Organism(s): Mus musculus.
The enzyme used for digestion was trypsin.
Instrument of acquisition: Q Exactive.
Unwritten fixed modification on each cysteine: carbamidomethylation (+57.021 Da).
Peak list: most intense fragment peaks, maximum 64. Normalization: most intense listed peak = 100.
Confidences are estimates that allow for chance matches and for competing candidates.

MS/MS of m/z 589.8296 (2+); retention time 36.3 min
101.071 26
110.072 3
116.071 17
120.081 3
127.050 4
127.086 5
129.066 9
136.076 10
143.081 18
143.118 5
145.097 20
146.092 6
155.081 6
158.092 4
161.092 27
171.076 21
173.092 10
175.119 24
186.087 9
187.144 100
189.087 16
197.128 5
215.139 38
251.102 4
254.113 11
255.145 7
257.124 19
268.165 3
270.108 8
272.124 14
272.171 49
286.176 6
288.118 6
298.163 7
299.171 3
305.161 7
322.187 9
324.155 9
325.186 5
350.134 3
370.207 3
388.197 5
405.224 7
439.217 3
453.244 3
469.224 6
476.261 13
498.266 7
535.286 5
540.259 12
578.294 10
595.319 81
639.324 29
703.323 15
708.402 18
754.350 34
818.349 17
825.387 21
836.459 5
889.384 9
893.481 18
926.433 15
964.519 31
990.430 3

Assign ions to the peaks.
y1 +R	175.12
y2 +P	272.17
y4 +PE	498.27
y5 +P	595.32
y5++	298.16
y6 +L	708.40
y7 +Q	836.46
y8 +G	893.48
y9 +A	964.52
b2 +TL	215.14
b3 +A	286.18
y1-NH3	158.09
y2-NH3	255.15
y5-NH3	578.29
b2-H2O	197.13
b3-H2O	268.17
b4-H2O	325.19
b5-H2O	453.24
a2	187.14
internal AG	129.07
internal GQ	186.09
internal AGQ	257.12
internal GQL	299.17
internal PPE	324.16
internal LAGQ	370.21
imm. Q	101.07

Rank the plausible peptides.
TLAGQLPPEPR, probability 99%

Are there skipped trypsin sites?
No missed sites.